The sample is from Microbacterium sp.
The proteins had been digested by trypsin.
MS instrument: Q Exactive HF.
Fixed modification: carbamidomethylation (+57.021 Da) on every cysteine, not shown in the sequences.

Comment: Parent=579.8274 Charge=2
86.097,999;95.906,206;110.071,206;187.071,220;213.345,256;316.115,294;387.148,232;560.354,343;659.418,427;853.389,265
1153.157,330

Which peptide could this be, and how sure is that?
ADEALVISGRK (prob. 99%)

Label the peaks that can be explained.
86.097 [imm L/I] | 659.418 [y6+] | 560.354 [y5+] | 316.115 [b3+] | 387.148 [b4+] | 187.071 [b2+]

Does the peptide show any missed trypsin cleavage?
Uncut after R10; total 1.

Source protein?
SPFH domain-containing protein (PWF71_03425, A0AAJ5VCI7, Microbacterium maritypicum), residues 40 to 50; it is shared, with other genes numbering 3.

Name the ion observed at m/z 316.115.
m/z 316.115 is b3+: the first 3 residues (ADE), charge 1+.

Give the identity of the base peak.
The peak at m/z 86.097 is imm L/I: the immonium ion of leucine or isoleucine.